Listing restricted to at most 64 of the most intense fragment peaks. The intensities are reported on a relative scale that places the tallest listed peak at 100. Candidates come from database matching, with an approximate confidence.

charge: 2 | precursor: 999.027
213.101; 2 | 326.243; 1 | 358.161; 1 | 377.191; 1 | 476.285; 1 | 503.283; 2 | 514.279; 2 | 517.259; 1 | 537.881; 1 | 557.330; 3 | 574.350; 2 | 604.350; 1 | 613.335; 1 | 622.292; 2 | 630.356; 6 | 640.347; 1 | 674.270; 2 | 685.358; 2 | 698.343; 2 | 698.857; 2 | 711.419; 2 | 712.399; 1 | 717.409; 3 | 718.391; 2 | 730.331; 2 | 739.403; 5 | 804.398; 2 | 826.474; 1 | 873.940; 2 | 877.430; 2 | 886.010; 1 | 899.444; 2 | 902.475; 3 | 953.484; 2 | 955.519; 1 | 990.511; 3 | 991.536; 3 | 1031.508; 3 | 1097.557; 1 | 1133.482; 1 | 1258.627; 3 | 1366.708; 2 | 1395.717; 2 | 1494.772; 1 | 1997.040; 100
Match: LLFEVHNIENASPATVSR
Chance of being right: 0.90
Calculated monoisotopic mass: 1996.0378 Da
Intensity explained: 73%
Cleavages seen: 6 of 17
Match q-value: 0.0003
From protein: Dynein axonemal heavy chain 8 (Dnah8, Q91XQ0)
Position in protein: 2482-2499
Taxon: Mus musculus
Measured neutral mass: 1996.039 Da
Order taken from the database: L1-E4, N7-I8, N10-S12, P13-R18
Fragment ions:
mz,ion
630.356,y6
902.475,y9
1031.508,y10
1258.627,y12
1395.717,y13
698.343,y13++
1494.772,y14
503.283,b4
739.403,b6
613.335,y6-NH3
877.430,y16-NH3++
711.419,a6
990.511,prec-NH3++
1997.040,prec

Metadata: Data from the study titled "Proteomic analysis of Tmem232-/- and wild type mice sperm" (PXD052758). Material from Mus musculus was analysed. Sample details: material: sperm from caudal epididymis; time: 8 weeks old; multiplexed genotypes: Tmem232 knockout and wild type. Proteolysis: trypsin. Measurements were performed with timsTOF Pro as the instrument. Where isotope peaks gave a fragment's charge, it was converted to its singly charged m/z.